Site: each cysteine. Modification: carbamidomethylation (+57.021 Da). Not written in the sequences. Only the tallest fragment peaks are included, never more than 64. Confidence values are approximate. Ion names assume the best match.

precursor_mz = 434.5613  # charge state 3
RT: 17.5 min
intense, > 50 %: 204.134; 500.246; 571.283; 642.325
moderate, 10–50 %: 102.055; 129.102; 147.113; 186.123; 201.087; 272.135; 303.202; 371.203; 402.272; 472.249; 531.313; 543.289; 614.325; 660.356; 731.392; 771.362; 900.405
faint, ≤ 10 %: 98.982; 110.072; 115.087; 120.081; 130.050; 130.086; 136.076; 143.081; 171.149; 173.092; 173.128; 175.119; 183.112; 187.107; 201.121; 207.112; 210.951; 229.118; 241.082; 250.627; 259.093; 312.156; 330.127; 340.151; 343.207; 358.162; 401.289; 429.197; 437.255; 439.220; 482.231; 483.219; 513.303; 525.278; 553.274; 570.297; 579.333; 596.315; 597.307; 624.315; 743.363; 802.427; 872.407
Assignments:
ion	m/z
b6	571.283
b5	500.246
b7	642.325
immonium E	102.055
y5	660.356
y4	531.313
b8	771.362
y6	731.392
internal AE	201.087
b6-H2O	553.274
y7	802.427
b7-H2O	624.315
internal AA-CO	115.087
internal TA	173.092
internal VT	201.121
y1	175.119
internal AA	143.081
internal VT-CO	173.128
internal VT-H2O	183.112
Rank 1: APMVTAAELWGR [very likely]
Modifications: none
Elemental formula: C58H92N16O16S
Calculated mass: 1300.6598 Da
Mass error: +1.7 ppm
Explained intensity: 55%
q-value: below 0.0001
Protein: Protein arginine methyltransferase NDUFAF7 (SMACR_05795, A0A8S8ZL76)
Protein's organism: Sordaria macrospora

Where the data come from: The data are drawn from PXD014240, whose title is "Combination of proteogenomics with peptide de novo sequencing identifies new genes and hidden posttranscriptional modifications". The sample analysed here came from Sordaria macrospora. Conditions of this sample: strain: R19027 (wild type); genotype: wild type; genome: PRJNA391581; material: mycelium; time: 7 days; medium: BMM liquid medium; method: trypsin digestion, pH 8. Protease: trypsin.